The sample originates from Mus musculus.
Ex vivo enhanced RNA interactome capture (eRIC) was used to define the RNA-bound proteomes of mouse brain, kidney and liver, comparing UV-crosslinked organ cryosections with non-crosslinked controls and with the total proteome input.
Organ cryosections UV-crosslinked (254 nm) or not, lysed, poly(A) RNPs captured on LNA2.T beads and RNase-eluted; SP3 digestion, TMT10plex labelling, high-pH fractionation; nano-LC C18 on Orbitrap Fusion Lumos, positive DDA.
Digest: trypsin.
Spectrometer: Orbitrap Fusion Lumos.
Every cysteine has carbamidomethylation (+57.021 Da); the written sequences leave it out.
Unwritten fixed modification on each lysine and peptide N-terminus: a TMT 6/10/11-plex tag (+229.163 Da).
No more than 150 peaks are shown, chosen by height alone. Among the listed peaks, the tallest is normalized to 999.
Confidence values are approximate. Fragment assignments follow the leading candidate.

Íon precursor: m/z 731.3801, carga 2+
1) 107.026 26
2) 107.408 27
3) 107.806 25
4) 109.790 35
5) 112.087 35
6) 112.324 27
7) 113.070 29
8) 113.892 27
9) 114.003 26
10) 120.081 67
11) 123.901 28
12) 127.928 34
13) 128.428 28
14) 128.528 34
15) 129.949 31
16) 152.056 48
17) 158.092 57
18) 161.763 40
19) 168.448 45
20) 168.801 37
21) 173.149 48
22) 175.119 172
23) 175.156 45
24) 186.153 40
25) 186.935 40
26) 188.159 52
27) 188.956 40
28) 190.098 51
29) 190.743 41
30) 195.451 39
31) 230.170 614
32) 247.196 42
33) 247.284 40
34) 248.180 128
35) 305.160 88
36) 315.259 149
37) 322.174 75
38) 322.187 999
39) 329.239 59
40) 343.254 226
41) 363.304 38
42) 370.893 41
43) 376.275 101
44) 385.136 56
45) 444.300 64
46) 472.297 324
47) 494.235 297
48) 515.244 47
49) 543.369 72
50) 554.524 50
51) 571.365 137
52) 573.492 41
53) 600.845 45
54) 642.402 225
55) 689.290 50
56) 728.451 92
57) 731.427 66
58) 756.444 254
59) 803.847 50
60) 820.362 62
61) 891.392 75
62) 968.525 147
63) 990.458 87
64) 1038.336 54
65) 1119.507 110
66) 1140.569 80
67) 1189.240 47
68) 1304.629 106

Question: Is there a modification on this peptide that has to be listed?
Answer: The answer is no.

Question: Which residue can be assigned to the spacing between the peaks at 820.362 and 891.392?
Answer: The gap equals 71.030 and corresponds to alanine (A), which has a residue mass of 71.037.

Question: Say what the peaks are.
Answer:
112.087  R-NH3 immonium
120.081  F immonium
158.092  y1-NH3
175.119  y1
230.170  cleaved tag
305.160  y2-NH3
315.259  a1
322.187  y2
343.254  b1
385.136  int PDGD
444.300  a2
472.297  b2
494.235  y4
543.369  a3
571.365  b3
642.402  b4
689.290  y6-NH3
728.451  a5
756.444  b5
820.362  y7
891.392  y8
968.525  b7
990.458  y9
1119.507  y10
1140.569  b9

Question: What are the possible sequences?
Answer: IEVANPDGDFR, secure, 99%